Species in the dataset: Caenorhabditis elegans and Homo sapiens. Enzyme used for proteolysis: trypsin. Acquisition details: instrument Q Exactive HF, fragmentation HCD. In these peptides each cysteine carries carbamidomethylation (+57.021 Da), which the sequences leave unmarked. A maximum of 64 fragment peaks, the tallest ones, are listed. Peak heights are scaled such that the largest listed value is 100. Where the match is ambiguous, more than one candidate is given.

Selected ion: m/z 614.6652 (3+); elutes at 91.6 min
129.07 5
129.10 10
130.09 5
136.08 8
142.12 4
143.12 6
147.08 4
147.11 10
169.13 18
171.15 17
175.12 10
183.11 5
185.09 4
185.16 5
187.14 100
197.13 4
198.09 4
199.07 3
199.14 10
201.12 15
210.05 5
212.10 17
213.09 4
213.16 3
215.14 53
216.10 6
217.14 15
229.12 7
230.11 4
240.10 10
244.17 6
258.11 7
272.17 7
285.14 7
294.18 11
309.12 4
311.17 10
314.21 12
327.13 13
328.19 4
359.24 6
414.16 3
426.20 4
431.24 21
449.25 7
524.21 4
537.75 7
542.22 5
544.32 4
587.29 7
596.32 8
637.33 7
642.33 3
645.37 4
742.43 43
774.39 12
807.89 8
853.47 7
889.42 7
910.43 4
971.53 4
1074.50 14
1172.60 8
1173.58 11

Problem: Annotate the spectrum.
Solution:
| m/z | ion |
|---|---|
| 129.10 | y1-H2O |
| 130.09 | y1-NH3 |
| 147.11 | y1 |
| 171.15 | int(VV-CO) |
| 185.16 | int(LV-CO) |
| 187.14 | a2 |
| 197.13 | b2-H2O |
| 198.09 | int(QS-H2O) |
| 199.14 | int(VV) |
| 201.12 | int(VE-CO) |
| 212.10 | int(TQ-H2O) |
| 213.16 | int(LV) |
| 215.14 | b2 |
| 216.10 | int(QS) |
| 229.12 | int(VE) |
| 230.11 | int(TQ) |
| 240.10 | int(EQ-H2O) |
| 258.11 | int(EQ) |
| 285.14 | int(HF) |
| 294.18 | y2 |
| 314.21 | b3 |
| 328.19 | int(VVE) |
| 431.24 | y3 |
| 449.25 | int(PTIH) |
| 544.32 | y4 |
| 642.33 | y11-NH3++ |
| 645.37 | y5 |
| 742.43 | y6 |
| 971.53 | y8 |
| 1172.60 | y10 |

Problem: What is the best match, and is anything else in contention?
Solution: TLVVEQSNTQPTIHFK
Assignment confidence: almost certain
Close rivals: none in contention

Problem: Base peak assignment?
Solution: The annotation at m/z 187.14 is a2, which stands for the first 2 residues (TL), charge 1+, minus CO.

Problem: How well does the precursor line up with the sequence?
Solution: From the calculated m/z, 614.6634, an error of +3.0 ppm follows.

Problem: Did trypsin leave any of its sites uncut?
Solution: None were missed.

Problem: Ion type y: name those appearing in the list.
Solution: y1, y2, y3, y4, y5, y6, y8 and y10.